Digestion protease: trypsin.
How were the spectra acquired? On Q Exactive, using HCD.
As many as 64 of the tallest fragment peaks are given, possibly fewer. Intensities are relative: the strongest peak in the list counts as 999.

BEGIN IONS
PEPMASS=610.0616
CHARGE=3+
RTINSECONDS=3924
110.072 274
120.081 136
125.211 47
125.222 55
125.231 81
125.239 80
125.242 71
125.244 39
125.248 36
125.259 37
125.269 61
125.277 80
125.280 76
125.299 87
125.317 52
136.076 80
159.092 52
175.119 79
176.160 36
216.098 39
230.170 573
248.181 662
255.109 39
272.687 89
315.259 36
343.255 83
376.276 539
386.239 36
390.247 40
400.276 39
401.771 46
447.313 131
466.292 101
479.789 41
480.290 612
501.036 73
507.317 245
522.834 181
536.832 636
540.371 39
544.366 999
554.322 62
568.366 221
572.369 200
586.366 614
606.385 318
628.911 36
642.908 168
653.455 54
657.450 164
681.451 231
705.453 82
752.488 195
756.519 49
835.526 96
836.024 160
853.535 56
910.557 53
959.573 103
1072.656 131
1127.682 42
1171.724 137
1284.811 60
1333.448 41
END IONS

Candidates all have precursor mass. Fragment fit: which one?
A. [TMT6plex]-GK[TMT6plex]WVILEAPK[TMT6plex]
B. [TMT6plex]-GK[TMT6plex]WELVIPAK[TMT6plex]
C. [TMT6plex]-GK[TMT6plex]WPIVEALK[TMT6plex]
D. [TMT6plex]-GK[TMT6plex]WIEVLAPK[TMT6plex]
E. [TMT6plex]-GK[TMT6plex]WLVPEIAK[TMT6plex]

Choice B ([TMT6plex]-GK[TMT6plex]WELVIPAK[TMT6plex]).

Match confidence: high, 99%
Fragment annotation: 376.28 is y1; 447.31 is y2; 544.37 is y3; 272.69 is y3 2+; 657.45 is y4; 756.52 is y5; 959.57 is b4; 480.29 is b4 2+; 1072.66 is b5; 536.83 is b5 2+; 1171.72 is b6; 586.37 is b6 2+; 1284.81 is b7; 642.91 is b7 2+; 159.09 is imm(W); 230.17 is whole tag